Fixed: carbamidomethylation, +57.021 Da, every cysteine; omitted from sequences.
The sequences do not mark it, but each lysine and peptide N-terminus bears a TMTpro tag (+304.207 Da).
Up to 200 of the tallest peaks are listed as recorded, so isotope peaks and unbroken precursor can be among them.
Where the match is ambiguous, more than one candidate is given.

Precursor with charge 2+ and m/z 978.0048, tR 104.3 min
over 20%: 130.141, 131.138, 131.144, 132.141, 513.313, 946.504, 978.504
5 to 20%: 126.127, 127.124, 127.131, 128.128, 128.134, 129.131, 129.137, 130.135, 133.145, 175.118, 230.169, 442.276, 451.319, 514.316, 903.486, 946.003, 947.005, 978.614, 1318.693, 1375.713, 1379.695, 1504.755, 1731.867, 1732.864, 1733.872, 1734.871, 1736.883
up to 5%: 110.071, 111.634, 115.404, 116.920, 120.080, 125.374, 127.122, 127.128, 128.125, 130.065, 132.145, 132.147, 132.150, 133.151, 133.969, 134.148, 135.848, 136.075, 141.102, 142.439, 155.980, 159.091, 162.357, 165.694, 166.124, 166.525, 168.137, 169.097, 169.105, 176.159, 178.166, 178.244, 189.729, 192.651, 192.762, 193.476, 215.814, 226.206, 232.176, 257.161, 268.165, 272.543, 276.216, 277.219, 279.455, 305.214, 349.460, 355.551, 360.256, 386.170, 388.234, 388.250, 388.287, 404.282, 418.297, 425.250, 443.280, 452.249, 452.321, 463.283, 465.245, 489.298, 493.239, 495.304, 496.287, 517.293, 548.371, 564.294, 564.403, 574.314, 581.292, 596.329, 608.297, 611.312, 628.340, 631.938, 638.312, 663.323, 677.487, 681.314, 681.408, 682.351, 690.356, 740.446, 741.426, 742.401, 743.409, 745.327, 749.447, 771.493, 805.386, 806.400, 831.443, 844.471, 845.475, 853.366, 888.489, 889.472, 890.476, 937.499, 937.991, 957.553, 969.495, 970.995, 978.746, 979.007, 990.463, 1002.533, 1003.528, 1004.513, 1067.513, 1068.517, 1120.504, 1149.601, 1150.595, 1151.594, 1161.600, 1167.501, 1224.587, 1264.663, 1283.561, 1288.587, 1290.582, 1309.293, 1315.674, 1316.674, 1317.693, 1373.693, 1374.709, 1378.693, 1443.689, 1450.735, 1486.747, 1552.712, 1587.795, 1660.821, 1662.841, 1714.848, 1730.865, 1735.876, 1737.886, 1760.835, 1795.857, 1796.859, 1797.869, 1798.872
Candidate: M(ox)EGPAFNFLDAPAVR (0.99)
Molecular formula: C82[13C]7H136N20[15N]2O25S | Precursor mass error: +0.4 ppm | Matched intensity: 46% | Bond coverage: 11 of 14 | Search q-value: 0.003 | From protein: Pyruvate dehydrogenase E1 component subunit beta, mitochondrial (PDHB, P11177) | Species: Homo sapiens | Measured neutral mass: 1953.995 Da | Peptide ends: one end was not made by the enzyme | Residues whose order the peaks leave open: P4-A5, P12-V14
Marked peaks: 175.118 y1 | 442.276 y4 | 513.313 y5 | 628.340 y6 | 741.426 y7 | 888.489 y8 | 1002.533 y9 | 1149.601 y10 | 1374.709 y13 | 452.249 b1 | 581.292 b2 | 638.312 b3 | 806.400 b5 | 1067.513 b7 | 257.161 y2-NH3 | 425.250 y4-NH3 | 496.287 y5-NH3 | 611.312 y6-NH3 | 517.293 b2-CH4SO | 574.314 b3-CH4SO | 742.401 b5-CH4SO | 889.472 b6-CH4SO | 1378.693 b10-CH4SO | 946.003 precursor-CH4SO^2 | 969.495 precursor-NH3^2 | 268.165 PAV internal | 690.356 PAFNFL internal | 120.080 Imm-F | 305.214 whole tag | 126.127 reporter ion | 127.122 reporter ion | 127.124 reporter ion | 127.128 reporter ion | 127.131 reporter ion | 128.125 reporter ion | 128.128 reporter ion | 128.134 reporter ion | 129.131 reporter ion | 129.137 reporter ion | 130.135 reporter ion | 130.141 reporter ion | 131.138 reporter ion | 131.144 reporter ion | 132.141 reporter ion | 132.145 reporter ion | 132.147 reporter ion | 132.150 reporter ion | 133.145 reporter ion | 133.151 reporter ion | 134.148 reporter ion | 443.280 y4 M+1 | 514.316 y5 M+1 | 890.476 b6-CH4SO M+1 | 1003.528 y9 M+1 | 1068.517 b7 M+1 | 1150.595 y10 M+1 | 1151.594 y10 M+2

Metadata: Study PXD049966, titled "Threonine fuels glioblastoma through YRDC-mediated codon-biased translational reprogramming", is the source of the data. The sample originates from Homo sapiens. Experimental condition: strain: GSC456; material: glioblastoma stem cells; health: glioblastoma; fraction: 04. Proteins were digested with trypsin. These are HCD spectra acquired on Orbitrap Fusion Lumos.